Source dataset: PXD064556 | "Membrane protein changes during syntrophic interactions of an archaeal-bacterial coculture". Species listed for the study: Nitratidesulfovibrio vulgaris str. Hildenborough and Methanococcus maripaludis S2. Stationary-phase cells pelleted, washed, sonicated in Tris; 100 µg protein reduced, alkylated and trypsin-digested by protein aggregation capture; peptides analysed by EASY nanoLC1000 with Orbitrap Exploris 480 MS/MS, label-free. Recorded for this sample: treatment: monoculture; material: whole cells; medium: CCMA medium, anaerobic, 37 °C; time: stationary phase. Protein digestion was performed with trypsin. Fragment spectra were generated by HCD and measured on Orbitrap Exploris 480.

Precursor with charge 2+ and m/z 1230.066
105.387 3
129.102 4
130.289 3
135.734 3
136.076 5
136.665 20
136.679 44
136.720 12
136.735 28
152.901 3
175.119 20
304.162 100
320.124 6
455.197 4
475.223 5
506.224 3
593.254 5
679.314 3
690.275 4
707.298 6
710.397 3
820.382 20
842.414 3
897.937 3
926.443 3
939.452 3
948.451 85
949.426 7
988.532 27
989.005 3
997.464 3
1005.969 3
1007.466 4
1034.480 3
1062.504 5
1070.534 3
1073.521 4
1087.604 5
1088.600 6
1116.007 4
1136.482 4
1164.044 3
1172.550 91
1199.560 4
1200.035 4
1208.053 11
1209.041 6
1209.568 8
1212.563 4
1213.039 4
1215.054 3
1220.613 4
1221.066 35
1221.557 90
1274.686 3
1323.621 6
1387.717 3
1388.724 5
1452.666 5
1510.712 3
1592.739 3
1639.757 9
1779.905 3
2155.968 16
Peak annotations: y1 at 175.12, y2 at 304.16, y4 at 506.22, y5 at 593.25, y6 at 707.30, y7 at 820.38, y8 at 949.43, y9 at 1062.50, y10 at 1209.57, y11 at 1323.62, y12 at 1452.67, y14²⁺ at 897.94, y15²⁺ at 948.45, y16²⁺ at 1005.97, y17²⁺ at 1034.48, y18²⁺ at 1116.01, y19²⁺ at 1172.55, b8 at 1007.47, b12 at 1510.71, b13 at 1639.76, b18 at 2155.97, y6-NH3 at 690.28, y15-H2O²⁺ at 939.45, y16-NH3²⁺ at 997.46, y19-NH3²⁺ at 1164.04, p-H2O²⁺ at 1221.07, p-NH3²⁺ at 1221.56, imm Y at 136.08
Leading candidate: DLYGDTWRENFLELNSSDER
Confidence: near certain
Not ruled out: none found
Molecular formula: C106H155N29O39
Backbone bonds with an ion: 17 of 19
Precursor neutral mass: 2458.117 Da
Order not fixed by the main ion series: W7-R8, S17-D18